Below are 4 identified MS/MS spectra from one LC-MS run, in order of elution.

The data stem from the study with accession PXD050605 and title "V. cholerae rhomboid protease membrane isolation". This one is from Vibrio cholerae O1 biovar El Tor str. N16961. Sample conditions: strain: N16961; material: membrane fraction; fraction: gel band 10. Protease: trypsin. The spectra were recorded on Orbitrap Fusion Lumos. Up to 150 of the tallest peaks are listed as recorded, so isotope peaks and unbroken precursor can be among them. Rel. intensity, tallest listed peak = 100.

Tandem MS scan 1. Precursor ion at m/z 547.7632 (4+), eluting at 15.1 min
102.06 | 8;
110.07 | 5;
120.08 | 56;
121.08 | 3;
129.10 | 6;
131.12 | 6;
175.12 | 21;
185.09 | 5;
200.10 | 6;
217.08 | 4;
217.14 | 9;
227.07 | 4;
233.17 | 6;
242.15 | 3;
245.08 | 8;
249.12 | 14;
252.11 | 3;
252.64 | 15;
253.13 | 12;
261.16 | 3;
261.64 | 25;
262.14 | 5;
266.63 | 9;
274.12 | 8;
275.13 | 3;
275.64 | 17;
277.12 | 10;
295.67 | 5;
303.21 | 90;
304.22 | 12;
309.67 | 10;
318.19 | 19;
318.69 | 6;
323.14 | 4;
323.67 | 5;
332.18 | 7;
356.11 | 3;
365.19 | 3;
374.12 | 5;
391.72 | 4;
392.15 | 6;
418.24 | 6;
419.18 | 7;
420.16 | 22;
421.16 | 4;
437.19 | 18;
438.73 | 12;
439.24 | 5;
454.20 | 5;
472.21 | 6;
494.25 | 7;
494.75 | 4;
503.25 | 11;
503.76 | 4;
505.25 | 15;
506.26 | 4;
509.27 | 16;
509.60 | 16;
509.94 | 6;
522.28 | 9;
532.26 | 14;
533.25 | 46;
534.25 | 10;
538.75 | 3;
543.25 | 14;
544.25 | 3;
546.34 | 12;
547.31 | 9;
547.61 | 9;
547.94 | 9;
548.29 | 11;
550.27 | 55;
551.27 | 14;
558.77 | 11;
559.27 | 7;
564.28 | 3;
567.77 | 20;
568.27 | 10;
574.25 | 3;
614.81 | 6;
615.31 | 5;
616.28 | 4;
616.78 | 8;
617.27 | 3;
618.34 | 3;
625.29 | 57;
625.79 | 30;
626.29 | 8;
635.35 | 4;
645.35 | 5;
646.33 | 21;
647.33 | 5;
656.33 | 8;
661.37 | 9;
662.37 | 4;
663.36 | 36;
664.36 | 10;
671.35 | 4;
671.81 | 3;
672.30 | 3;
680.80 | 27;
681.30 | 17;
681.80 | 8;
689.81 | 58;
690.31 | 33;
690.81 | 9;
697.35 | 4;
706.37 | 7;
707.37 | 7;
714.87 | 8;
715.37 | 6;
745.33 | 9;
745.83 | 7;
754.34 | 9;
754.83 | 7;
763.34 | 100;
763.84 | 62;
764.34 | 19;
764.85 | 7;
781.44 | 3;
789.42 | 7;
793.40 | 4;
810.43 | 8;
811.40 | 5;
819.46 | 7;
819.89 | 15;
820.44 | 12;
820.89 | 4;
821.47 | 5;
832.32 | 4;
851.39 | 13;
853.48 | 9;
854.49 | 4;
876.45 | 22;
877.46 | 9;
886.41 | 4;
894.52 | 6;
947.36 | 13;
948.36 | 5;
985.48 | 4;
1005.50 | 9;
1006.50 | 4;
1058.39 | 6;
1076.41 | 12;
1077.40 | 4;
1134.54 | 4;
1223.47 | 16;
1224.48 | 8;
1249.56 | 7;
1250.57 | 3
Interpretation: QGHNILFEDEESQDKDKR (0.99)
Matched peaks: 102.06 is Imm-E | 110.07 is Imm-H | 120.08 is Imm-F | 121.08 is Imm-F iso1 | 175.12 is y(1) | 217.08 is int ES | 227.07 is int ED-H2O | 233.17 is int LF-CO | 245.08 is int ED | 249.12 is int FE-CO | 252.11 is int HN | 261.16 is int LF | 266.63 is b(5)-H2O²⁺ | 275.64 is b(5)²⁺ | 277.12 is int FE | 303.21 is y(2) | 304.22 is y(2) iso1 | 323.14 is b(3) | 323.67 is b(6)-NH3²⁺ | 332.18 is b(6)²⁺ | 356.11 is int EDE-H2O | 365.19 is int HNI | 374.12 is int EDE | 418.24 is y(3) | 419.18 is b(4)-H2O | 420.16 is b(4)-NH3 | 421.16 is b(4)-NH3 iso1 | 437.19 is b(4) | 438.73 is y(7)²⁺ | 439.24 is y(7)²⁺ iso1 | 494.25 is y(8)-H2O²⁺ | 494.75 is y(8)-H2O²⁺ iso1 | 503.25 is y(8)²⁺ | 503.76 is y(8)²⁺ iso1 | 522.28 is a(5) | 532.26 is b(5)-H2O | 533.25 is b(5)-NH3 | 534.25 is b(5)-NH3 iso1 | 550.27 is b(5) | 551.27 is b(5) iso1 | 558.77 is y(9)-H2O²⁺ | 559.27 is y(9)-H2O²⁺ iso1 | 567.77 is y(9)²⁺ | 568.27 is y(9)²⁺ iso1 | 616.28 is y(10)-H2O²⁺ | 616.78 is y(10)-NH3²⁺ | 625.29 is y(10)²⁺ | 625.79 is y(10)²⁺ iso1 | 626.29 is y(10)²⁺ iso2 | 645.35 is b(6)-H2O | 646.33 is b(6)-NH3 | 647.33 is b(6)-NH3 iso1 | 661.37 is y(5) | 662.37 is y(5) iso1 | 663.36 is b(6) | 664.36 is b(6) iso1 | 680.80 is y(11)-H2O²⁺ | 681.30 is y(11)-H2O²⁺ iso1 | 681.80 is y(11)-H2O²⁺ iso2 | 689.81 is y(11)²⁺ | 690.31 is y(11)²⁺ iso1 | 690.81 is y(11)²⁺ iso2 | 754.34 is y(12)-H2O²⁺ | 754.83 is y(12)-H2O²⁺ iso1 | 763.34 is y(12)²⁺ | 763.84 is y(12)²⁺ iso1 | 764.34 is y(12)²⁺ iso2 | 764.85 is y(12)²⁺ iso3 | 789.42 is y(6) | 793.40 is b(7)-NH3 | 810.43 is b(7) | 819.89 is y(13)²⁺ | 876.45 is y(7) | 877.46 is y(7) iso1 | 1005.50 is y(8) | 1006.50 is y(8) iso1 | 1134.54 is y(9) | 1249.56 is y(10) | 1250.57 is y(10) iso1

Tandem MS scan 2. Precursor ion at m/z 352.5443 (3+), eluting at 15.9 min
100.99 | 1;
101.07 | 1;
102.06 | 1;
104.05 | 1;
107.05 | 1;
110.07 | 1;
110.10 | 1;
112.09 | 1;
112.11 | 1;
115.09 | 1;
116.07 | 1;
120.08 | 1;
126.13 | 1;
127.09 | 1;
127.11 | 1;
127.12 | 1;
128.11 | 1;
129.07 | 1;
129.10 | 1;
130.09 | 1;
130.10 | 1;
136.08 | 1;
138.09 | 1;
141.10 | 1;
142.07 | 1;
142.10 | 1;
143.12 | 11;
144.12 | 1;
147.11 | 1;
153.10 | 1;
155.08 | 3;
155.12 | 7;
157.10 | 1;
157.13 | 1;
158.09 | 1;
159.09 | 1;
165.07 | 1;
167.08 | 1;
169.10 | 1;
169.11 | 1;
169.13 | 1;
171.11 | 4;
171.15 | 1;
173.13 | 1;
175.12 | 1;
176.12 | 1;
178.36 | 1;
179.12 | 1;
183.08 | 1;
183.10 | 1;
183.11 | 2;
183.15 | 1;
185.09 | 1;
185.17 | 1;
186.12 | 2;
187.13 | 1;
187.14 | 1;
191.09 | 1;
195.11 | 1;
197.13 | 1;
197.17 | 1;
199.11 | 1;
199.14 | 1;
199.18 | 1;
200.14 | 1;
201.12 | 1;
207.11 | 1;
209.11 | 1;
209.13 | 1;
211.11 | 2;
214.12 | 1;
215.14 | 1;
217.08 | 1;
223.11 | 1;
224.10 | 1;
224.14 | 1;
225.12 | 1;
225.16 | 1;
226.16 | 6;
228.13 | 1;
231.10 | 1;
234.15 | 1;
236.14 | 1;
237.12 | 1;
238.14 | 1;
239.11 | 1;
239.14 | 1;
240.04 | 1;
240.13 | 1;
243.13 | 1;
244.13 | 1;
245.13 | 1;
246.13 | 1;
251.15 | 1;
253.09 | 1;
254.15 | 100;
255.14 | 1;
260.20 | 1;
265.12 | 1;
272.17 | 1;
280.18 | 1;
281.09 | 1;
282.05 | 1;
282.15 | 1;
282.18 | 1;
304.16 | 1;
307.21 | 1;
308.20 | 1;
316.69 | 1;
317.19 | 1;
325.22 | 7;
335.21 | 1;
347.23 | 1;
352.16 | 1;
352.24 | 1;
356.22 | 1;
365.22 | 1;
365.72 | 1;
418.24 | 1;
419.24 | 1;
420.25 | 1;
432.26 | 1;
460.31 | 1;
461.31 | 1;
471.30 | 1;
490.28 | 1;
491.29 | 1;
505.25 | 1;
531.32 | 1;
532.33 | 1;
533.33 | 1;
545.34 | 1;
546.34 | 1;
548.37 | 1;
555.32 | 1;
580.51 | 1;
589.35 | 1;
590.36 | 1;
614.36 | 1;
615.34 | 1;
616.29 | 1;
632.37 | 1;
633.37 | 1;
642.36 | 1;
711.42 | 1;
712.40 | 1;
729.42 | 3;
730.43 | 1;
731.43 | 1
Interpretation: INVPSLKER (0.90)
Matched peaks: 102.06 is Imm-E | 112.09 is Imm-R-NH3 | 158.09 is y(1)-NH3 | 175.12 is y(1) | 176.12 is y(1) iso1 | 200.14 is a(2) | 211.11 is b(2)-NH3 | 228.13 is b(2) | 304.16 is y(2) | 316.69 is y(5)²⁺ | 365.22 is y(6)²⁺ | 365.72 is y(6)²⁺ iso1 | 432.26 is y(3) | 545.34 is y(4) | 546.34 is y(4) iso1 | 614.36 is y(5)-H2O | 615.34 is y(5)-NH3 | 632.37 is y(5) | 633.37 is y(5) iso1 | 711.42 is y(6)-H2O | 712.40 is y(6)-NH3 | 729.42 is y(6) | 730.43 is y(6) iso1 | 731.43 is y(6) iso2

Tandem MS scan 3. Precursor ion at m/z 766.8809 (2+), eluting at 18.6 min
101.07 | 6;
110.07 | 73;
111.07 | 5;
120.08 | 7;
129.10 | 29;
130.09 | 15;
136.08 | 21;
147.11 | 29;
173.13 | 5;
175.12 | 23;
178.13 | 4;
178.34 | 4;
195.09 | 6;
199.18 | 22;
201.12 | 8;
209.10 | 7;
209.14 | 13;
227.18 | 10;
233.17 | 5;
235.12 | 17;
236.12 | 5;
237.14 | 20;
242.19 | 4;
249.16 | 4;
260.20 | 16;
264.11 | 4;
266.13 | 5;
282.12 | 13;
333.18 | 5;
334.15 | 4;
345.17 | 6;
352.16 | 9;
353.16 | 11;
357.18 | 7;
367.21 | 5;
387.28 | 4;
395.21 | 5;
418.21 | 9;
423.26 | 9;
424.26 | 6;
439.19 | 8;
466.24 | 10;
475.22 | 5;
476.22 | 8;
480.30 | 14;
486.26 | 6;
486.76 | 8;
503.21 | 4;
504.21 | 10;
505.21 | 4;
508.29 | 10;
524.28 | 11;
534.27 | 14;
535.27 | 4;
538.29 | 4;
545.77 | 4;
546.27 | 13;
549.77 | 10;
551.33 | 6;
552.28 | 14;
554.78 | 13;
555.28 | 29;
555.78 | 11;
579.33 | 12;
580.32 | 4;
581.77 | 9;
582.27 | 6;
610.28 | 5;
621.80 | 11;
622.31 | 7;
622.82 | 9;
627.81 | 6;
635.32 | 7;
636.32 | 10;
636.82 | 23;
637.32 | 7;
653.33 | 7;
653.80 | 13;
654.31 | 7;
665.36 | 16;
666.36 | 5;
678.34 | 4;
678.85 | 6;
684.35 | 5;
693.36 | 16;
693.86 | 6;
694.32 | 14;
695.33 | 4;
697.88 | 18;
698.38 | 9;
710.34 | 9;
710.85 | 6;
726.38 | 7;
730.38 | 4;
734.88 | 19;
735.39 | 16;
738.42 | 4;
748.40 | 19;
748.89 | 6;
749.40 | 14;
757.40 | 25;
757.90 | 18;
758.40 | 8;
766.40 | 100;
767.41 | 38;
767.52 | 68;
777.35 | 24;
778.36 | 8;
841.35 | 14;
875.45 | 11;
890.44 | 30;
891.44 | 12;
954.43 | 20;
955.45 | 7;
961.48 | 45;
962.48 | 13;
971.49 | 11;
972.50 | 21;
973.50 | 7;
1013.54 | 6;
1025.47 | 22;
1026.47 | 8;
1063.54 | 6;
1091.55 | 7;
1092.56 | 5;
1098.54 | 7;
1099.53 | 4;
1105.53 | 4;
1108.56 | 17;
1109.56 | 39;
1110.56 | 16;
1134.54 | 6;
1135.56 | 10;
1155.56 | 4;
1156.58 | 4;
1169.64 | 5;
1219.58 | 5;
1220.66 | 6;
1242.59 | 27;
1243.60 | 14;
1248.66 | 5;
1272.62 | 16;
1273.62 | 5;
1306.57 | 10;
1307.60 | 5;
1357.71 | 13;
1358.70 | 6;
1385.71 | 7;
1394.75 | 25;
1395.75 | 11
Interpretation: ILSGHALM(ox)FENER (0.99)
Matched peaks: 110.07 is Imm-H | 111.07 is Imm-H iso1 | 120.08 is Imm-F | 175.12 is y(1) | 199.18 is a(2) | 227.18 is b(2) | 264.11 is int SGH-H2O | 266.13 is int GHA | 282.12 is int SGH | 353.16 is int SGHA | 395.21 is int LSGH | 418.21 is y(3) | 480.30 is a(5) | 508.29 is b(5) | 549.77 is y(9)-CH4SO²⁺ | 551.33 is a(6) | 579.33 is b(6) | 581.77 is y(9)²⁺ | 582.27 is y(9)²⁺ iso1 | 610.28 is y(10)²⁺ | 621.80 is y(11)-CH4SO²⁺ | 653.80 is y(11)²⁺ | 678.34 is y(12)-CH4SO²⁺ | 678.85 is y(12)-CH4SO²⁺ iso1 | 694.32 is y(5) | 710.34 is y(12)²⁺ | 734.88 is precursor-CH4SO²⁺ | 735.39 is precursor-CH4SO²⁺ iso1 | 777.35 is y(6)-CH4SO | 778.36 is y(6)-CH4SO iso1 | 841.35 is y(6) | 890.44 is y(7)-CH4SO | 891.44 is y(7)-CH4SO iso1 | 954.43 is y(7) | 961.48 is y(8)-CH4SO | 962.48 is y(8)-CH4SO iso1 | 1025.47 is y(8) | 1026.47 is y(8) iso1 | 1098.54 is y(9)-CH4SO | 1099.53 is y(9)-CH4SO iso1 | 1155.56 is y(10)-CH4SO | 1242.59 is y(11)-CH4SO | 1243.60 is y(11)-CH4SO iso1 | 1306.57 is y(11)

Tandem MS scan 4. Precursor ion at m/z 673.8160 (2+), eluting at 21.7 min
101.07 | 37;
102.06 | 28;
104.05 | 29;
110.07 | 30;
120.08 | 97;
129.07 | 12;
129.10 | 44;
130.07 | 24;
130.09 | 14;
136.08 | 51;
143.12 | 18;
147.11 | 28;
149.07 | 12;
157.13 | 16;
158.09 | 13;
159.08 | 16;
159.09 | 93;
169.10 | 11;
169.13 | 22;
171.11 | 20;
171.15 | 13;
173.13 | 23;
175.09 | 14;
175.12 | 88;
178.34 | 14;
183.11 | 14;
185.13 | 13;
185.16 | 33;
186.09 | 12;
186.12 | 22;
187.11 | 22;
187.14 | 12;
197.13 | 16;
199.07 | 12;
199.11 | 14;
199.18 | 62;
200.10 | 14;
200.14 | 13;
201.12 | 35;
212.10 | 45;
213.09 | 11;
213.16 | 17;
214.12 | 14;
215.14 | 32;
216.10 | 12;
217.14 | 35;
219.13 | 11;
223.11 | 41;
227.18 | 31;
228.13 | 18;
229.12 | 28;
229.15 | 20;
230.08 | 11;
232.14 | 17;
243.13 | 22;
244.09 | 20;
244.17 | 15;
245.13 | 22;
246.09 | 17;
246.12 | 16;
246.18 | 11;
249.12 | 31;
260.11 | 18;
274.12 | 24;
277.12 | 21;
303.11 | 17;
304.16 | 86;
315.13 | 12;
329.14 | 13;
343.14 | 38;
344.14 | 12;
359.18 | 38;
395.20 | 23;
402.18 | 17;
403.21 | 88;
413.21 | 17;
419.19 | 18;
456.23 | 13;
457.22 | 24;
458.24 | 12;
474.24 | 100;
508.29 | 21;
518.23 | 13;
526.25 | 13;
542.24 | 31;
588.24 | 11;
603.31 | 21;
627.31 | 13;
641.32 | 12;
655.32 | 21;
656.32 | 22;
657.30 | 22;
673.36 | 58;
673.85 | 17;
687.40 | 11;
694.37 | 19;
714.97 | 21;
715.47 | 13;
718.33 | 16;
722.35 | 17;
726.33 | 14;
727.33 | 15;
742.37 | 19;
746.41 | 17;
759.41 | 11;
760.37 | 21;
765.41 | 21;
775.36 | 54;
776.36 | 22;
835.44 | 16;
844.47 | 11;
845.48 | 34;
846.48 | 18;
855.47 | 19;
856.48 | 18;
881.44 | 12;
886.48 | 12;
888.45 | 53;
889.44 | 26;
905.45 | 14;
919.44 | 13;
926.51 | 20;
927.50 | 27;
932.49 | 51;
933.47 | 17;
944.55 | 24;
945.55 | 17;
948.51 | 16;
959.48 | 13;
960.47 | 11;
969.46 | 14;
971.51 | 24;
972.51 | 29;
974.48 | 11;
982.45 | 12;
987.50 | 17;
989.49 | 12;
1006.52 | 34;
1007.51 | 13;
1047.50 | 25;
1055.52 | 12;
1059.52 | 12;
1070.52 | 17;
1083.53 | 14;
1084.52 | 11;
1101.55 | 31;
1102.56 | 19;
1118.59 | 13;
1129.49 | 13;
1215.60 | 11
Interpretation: FETGM(ox)AWLYGR (0.99)
Matched peaks: 102.06 is Imm-E | 104.05 is Imm-M | 120.08 is Imm-F | 136.08 is Imm-Y | 158.09 is y(1)-NH3 | 159.09 is Imm-W | 175.12 is y(1) | 232.14 is y(2) | 249.12 is a(2) | 277.12 is b(2) | 395.20 is y(3) | 508.29 is y(4) | 518.23 is b(5)-CH4SO | 694.37 is y(5) | 765.41 is y(6) | 969.46 is y(8) | 1006.52 is y(9)-CH4SO | 1070.52 is y(9)
Likely also present: IMNVLGDAIDER/2 at m/z 673.34, with 245.13 is b(2) | 304.16 is y(2) | 359.18 is b(3) | 419.19 is y(3) | 603.31 is y(5) | 775.36 is y(7) | 888.45 is y(8) | 927.50 is b(9) | 1101.55 is y(10)